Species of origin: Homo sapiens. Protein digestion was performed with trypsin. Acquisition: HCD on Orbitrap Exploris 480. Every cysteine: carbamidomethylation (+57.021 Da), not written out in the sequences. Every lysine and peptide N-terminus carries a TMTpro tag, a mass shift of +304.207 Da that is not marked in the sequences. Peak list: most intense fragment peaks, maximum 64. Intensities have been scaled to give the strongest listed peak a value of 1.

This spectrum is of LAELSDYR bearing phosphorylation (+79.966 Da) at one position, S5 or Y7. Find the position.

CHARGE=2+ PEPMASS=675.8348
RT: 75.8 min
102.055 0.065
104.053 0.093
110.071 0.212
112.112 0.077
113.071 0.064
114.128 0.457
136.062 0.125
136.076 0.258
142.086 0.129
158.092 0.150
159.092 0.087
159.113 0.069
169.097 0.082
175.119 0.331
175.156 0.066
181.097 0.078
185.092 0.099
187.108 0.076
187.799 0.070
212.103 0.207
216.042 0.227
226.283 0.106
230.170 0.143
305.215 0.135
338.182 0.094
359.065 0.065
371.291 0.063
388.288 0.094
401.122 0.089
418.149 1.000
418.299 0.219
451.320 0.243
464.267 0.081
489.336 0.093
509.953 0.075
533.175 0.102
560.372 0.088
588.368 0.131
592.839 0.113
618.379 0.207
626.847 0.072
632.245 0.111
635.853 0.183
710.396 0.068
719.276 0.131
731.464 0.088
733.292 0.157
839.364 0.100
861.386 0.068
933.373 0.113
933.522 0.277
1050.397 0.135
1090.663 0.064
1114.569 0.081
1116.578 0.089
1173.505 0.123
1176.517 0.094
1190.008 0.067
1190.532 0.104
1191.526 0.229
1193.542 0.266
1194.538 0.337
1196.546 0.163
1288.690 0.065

The observation of y2+ at 418.149, y3+ at 533.175 and b6+ at 933.522 is consistent with Y7 and inconsistent with S5. Site: Y7. Peptide: LAELSDY[+79.9663]R.

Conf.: 0.99
Assigned peaks:
102.055,immonium E
136.076,immonium Y
158.092,y1-NH3+
175.119,y1+
216.042,immonium Y(ph)
305.215,intact tag
401.122,y2-NH3+
418.149,y2+
418.299,b1+
489.336,b2+
533.175,y3+
618.379,b3+
626.847,parent-H3PO4++
731.464,b4+
733.292,y5+
933.373,y7+
933.522,b6+